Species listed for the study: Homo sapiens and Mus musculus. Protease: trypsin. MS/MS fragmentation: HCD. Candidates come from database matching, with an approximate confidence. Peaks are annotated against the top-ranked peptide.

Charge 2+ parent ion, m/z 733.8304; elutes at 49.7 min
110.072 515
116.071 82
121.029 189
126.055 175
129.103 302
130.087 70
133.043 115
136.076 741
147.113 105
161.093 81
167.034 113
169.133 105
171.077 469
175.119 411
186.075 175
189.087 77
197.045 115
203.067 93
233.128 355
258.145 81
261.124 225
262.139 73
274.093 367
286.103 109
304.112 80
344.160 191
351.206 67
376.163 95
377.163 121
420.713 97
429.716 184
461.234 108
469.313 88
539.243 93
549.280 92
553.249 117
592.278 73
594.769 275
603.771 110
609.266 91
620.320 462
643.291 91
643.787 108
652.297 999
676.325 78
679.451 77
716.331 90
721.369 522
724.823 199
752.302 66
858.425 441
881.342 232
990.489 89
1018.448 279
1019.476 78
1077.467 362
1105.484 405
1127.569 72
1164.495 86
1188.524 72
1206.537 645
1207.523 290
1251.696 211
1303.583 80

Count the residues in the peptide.
12 residues.

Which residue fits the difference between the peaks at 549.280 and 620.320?
A gap of 71.040 fits alanine (A), residue mass 71.037.

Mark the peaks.
110.072 immonium H, 133.043 immonium C(cam), 136.076 immonium Y, 161.093 internal TS-CO, 171.077 internal TS-H2O, 175.119 y1, 189.087 internal TS, 233.128 a2, 261.124 b2, 344.160 b3-H2O, 420.713 y7-H2O^2+, 429.716 y7^2+, 549.280 y4, 553.249 y9^2+, 594.769 y10-H2O^2+, 603.771 y10^2+, 620.320 y5, 643.291 y11-H2O^2+, 643.787 y11-NH3^2+, 652.297 y11^2+, 721.369 y6, 724.823 precursor-H2O^2+, 858.425 y7, 1018.448 y8, 1105.484 y9, 1188.524 y10-H2O, 1206.537 y10, 1303.583 y11

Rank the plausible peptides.
YPTSC[Carbamidomethyl]HTAC[Carbamidomethyl]TLR
Assignment confidence: firm, 99%

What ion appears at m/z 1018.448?
The peak at m/z 1018.448 is the ion y8, which here means the last 8 residues (CHTACTLR), charge 1+.

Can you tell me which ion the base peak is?
m/z 652.297: y11^2+, the last 11 residues (PTSCHTACTLR), charge 2+.

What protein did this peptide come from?
Lactadherin (MFGE8, Q08431, Homo sapiens), residues 208 to 219.

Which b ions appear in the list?
b2.